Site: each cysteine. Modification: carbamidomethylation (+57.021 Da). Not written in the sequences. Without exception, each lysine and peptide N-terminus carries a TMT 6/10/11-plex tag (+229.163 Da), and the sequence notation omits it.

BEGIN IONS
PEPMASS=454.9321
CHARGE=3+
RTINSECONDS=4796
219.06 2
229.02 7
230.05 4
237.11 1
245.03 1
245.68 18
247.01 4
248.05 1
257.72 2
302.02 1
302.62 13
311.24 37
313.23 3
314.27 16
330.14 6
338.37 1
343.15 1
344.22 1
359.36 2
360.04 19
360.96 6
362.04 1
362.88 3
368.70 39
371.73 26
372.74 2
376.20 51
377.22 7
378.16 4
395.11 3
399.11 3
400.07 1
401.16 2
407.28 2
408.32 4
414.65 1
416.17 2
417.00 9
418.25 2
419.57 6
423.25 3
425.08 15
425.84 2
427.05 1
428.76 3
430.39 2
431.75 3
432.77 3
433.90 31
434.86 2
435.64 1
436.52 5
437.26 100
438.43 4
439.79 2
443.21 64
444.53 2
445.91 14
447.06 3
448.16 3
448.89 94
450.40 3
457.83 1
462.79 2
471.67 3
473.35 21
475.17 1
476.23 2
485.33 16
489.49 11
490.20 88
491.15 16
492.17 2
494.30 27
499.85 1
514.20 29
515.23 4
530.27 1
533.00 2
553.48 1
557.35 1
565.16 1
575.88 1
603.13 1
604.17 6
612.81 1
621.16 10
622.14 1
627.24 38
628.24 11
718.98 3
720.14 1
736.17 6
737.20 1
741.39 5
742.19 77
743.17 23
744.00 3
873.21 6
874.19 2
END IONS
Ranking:
1. NGLLDMNK (prob. 99%)
Mods: only the fixed ones; Chemical formula: C53[13C]8H105N13[15N]2O17S; Backbone bonds with an ion: 5 of 7; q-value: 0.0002; Protein match: ERI1 exoribonuclease 3 (Eri3, Q8C460); Location: 289-296; Organism: Mus musculus
Labelled peaks: y2++ = 245.68, y3++ = 311.24, b4++ = 314.27, y4-NH3++ or y4-H2O++ = 360.04, y4++ = 368.70, b5++ = 371.73, y1 = 376.20, y1 isotope = 377.22, y5++ = 425.08, b6++ = 437.26, parent-H2O+++ = 448.89, b7-H2O++ = 485.33, y2 = 490.20, y2 isotope = 491.15, b7++ = 494.30, b3 = 514.20, b3 isotope = 515.23, y3 = 621.16, y3 isotope = 622.14, b4 = 627.24, b4 isotope = 628.24, b5 = 742.19, b5 isotope = 743.17

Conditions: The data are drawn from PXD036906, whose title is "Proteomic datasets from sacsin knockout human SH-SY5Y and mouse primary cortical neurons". The sample originates from Mus musculus. The proteins had been digested by trypsin. Acquired with CID fragmentation. MS2 resolution: low (0.5 m/z tolerance).